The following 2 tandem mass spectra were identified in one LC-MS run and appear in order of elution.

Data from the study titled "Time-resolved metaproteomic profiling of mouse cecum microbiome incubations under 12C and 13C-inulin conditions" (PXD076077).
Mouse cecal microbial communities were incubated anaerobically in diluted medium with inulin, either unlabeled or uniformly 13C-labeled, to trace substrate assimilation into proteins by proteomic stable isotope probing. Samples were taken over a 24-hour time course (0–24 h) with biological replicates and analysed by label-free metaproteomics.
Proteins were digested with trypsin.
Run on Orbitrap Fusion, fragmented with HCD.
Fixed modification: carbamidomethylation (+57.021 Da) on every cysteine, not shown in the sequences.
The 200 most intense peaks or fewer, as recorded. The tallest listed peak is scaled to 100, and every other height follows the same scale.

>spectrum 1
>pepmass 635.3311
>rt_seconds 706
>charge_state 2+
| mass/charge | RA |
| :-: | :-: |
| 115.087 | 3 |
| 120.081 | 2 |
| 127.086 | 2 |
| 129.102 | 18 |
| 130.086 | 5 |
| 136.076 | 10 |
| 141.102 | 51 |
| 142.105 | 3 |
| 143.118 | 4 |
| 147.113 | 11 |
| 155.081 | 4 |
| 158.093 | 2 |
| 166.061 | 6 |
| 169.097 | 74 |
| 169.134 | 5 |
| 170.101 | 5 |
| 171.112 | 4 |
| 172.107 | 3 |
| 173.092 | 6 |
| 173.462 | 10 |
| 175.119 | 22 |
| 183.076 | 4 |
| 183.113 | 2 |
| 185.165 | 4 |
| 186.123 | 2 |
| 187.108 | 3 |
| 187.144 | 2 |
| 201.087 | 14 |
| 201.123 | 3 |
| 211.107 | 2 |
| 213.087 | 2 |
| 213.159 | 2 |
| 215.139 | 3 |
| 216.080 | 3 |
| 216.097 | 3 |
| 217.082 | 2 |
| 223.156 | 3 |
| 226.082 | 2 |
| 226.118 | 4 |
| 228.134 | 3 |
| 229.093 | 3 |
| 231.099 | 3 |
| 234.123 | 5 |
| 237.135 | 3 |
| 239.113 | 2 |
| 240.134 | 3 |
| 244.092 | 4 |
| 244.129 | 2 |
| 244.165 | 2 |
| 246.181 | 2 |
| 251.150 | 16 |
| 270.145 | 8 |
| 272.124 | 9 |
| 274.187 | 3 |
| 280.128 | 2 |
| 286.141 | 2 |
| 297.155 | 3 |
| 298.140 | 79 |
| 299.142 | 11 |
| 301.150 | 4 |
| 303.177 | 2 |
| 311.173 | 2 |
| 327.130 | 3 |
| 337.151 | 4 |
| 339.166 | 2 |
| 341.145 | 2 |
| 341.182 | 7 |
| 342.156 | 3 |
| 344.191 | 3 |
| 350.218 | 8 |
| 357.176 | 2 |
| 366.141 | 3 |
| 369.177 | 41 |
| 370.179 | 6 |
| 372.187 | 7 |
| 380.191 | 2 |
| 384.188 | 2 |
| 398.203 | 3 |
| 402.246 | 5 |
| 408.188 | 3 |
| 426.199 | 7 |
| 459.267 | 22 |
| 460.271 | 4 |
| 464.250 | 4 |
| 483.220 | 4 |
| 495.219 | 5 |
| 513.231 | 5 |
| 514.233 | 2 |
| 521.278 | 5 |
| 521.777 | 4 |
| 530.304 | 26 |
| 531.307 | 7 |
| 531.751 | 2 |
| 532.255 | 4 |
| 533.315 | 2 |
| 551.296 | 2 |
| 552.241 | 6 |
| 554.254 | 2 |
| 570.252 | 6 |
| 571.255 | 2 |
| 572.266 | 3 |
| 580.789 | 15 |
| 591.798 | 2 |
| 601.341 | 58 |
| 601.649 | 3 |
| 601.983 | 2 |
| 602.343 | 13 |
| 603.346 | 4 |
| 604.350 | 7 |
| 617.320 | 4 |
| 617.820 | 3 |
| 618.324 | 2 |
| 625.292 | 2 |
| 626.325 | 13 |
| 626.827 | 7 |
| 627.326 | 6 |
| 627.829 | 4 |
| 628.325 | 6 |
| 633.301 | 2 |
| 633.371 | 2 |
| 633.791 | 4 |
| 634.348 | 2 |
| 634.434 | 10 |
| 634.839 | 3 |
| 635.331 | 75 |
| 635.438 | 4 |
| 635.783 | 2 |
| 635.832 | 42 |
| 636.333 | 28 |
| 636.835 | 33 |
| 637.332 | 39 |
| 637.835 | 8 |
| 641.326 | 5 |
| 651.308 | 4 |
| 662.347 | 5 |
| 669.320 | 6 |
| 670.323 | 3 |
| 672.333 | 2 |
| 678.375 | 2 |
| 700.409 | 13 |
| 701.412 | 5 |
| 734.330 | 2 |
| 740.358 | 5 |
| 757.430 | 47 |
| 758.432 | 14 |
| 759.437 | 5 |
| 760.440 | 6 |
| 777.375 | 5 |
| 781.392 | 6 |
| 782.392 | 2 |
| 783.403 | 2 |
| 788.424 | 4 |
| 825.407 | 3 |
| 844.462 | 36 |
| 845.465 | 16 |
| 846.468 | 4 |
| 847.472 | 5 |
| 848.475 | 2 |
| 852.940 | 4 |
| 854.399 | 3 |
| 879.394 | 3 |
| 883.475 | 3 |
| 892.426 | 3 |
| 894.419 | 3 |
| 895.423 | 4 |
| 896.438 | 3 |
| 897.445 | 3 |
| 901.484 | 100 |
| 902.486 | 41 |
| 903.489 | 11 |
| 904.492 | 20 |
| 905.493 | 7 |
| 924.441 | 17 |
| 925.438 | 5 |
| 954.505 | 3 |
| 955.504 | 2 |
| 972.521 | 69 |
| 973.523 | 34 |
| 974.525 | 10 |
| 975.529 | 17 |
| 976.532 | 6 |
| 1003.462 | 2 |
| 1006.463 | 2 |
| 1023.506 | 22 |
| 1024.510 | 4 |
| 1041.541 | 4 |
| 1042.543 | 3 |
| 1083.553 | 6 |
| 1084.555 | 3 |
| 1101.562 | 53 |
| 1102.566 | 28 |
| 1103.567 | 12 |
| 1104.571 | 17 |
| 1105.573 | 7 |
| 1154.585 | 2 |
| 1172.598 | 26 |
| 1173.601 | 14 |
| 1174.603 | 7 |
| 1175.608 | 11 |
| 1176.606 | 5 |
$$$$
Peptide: PAEAGSGVAAGGAVR
Confidence: good, 90%
Mods: none
Calculated monoisotopic mass: 1268.6473 Da
Bonds covered: 13 of 14
Fragment matches:
mz,ion
175.119,y1 +R
274.187,y2 +V
402.246,y4 +GA
459.267,y5 +G
530.304,y6 +A
601.341,y7 +A
700.409,y8 +V
757.430,y9 +G
844.462,y10 +S
901.484,y11 +G
972.521,y12 +A
1101.562,y13 +E
1172.598,y14 +A
169.097,b2 +PA
298.140,b3 +E
369.177,b4 +A
426.199,b5 +G
513.231,b6 +S
570.252,b7 +G
669.320,b8 +V
740.358,b9 +A
158.093,y1-NH3
883.475,y11-H2O
954.505,y12-H2O
1083.553,y13-H2O
1154.585,y14-H2O
280.128,b3-H2O
408.188,b5-H2O
495.219,b6-H2O
552.241,b7-H2O
651.308,b8-H2O
141.102,a2
270.145,a3
341.182,a4
398.203,a5
641.326,a8
626.325,prec-H2O^2+
635.331,prec^2+
143.118,internal-VA-CO
171.112,internal-VA
173.092,internal-AE-CO
183.076,internal-AE-H2O
201.087,internal-AE
216.097,internal-AGS
226.118,internal-SGV-H2O
228.134,internal-GVA
244.129,internal-SGV
272.124,internal-AEA
301.150,internal-GSGV
142.105,a2 13C
170.101,b2 13C
299.142,b3 13C
370.179,b4 13C
460.271,y5 13C
514.233,b6 13C
531.307,y6 13C
571.255,b7 13C
602.343,y7 13C
603.346,y7 13C2
626.827,prec-H2O^2+ 13C
627.326,prec-H2O^2+ 13C2
627.829,prec-H2O^2+ 13C3
635.832,prec^2+ 13C
636.333,prec^2+ 13C2
636.835,prec^2+ 13C3
670.323,b8 13C
701.412,y8 13C
758.432,y9 13C
759.437,y9 13C2
845.465,y10 13C
846.468,y10 13C2
902.486,y11 13C
903.489,y11 13C2
955.504,y12-H2O 13C
973.523,y12 13C
974.525,y12 13C2
1084.555,y13-H2O 13C
1102.566,y13 13C
1103.567,y13 13C2
1104.571,y13 13C3
1173.601,y14 13C
1174.603,y14 13C2

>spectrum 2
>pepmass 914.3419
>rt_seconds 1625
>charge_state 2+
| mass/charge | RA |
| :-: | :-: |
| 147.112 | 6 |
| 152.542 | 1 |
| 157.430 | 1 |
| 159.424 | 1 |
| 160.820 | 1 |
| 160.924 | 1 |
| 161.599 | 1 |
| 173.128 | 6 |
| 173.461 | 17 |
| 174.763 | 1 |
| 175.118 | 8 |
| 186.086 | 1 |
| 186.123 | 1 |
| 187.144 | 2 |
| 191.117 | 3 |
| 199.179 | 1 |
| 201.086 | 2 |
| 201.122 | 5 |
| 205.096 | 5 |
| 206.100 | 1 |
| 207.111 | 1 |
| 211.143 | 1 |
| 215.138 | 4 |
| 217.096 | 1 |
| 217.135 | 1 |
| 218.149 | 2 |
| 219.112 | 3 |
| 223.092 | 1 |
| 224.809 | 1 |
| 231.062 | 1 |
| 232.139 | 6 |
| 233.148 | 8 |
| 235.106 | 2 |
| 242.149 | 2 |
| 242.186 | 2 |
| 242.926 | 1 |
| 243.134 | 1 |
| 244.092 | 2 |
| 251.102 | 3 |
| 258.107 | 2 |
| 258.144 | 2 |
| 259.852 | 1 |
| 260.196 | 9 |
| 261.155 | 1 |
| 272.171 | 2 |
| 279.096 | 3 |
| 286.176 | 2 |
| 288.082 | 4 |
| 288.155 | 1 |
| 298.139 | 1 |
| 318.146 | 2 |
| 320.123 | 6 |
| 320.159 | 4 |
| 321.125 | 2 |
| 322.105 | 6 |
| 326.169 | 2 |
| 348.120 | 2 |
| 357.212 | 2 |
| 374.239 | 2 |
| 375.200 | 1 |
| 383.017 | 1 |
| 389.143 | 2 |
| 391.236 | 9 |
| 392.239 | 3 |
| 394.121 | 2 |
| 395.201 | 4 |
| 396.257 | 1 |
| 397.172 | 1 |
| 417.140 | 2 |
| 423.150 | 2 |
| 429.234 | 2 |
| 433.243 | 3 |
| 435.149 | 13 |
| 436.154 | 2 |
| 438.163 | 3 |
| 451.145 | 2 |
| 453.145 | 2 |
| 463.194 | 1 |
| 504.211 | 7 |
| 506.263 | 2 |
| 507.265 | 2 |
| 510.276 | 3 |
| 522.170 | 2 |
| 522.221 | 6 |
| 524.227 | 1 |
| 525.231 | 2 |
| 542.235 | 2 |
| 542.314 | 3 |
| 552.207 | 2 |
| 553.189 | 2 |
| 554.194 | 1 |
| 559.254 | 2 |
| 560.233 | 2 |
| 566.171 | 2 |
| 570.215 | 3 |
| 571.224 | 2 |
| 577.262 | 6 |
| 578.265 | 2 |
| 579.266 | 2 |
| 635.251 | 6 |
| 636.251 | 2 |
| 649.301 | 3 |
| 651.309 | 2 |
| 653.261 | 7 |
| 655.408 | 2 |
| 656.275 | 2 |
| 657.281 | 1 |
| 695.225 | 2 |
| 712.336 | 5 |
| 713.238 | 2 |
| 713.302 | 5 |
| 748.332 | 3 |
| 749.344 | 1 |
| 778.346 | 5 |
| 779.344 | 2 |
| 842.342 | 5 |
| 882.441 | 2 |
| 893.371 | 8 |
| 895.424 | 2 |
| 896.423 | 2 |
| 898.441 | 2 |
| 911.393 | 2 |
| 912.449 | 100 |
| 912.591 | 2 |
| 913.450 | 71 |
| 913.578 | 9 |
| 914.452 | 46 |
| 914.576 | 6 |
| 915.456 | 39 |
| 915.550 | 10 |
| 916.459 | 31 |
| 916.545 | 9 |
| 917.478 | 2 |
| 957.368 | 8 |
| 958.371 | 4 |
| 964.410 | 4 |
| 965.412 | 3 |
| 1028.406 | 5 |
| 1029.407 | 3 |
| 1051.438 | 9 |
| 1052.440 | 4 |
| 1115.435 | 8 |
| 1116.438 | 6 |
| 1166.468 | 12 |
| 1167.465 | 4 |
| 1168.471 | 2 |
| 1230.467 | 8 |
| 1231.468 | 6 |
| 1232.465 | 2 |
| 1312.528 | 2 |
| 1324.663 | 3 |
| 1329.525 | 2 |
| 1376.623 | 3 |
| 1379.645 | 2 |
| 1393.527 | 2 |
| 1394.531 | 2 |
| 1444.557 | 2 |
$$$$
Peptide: FGDDYDSADEGNM[Oxidation]YGR
Confidence: firm, 99%
Mods: oxidation on M13
Calculated monoisotopic mass: 1826.6690 Da
Bonds covered: 14 of 15
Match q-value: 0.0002
Fragment matches:
mz,ion
175.118,y1 +R
232.139,y2 +G
395.201,y3 +Y
542.235,y4 +M[Oxidation]
656.275,y5 +N
713.302,y6 +G
842.342,y7 +E
957.368,y8 +D
1028.406,y9 +A
1115.435,y10 +S
1230.467,y11 +D
1393.527,y12 +Y
205.096,b2 +FG
320.123,b3 +D
435.149,b4 +D
713.238,b6 +YD
524.227,y4-H2O
649.301,y6-CH4SO
778.346,y7-CH4SO
893.371,y8-CH4SO
964.410,y9-CH4SO
1051.438,y10-CH4SO
1166.468,y11-CH4SO
1329.525,y12-CH4SO
1444.557,y13-CH4SO
417.140,b4-H2O
695.225,b6-H2O
206.100,b2 13C
321.125,b3 13C
436.154,b4 13C
657.281,y5 13C
779.344,y7-CH4SO 13C
958.371,y8 13C
965.412,y9-CH4SO 13C
1029.407,y9 13C
1052.440,y10-CH4SO 13C
1116.438,y10 13C
1167.465,y11-CH4SO 13C
1168.471,y11-CH4SO 13C2
1231.468,y11 13C
1232.465,y11 13C2
1394.531,y12 13C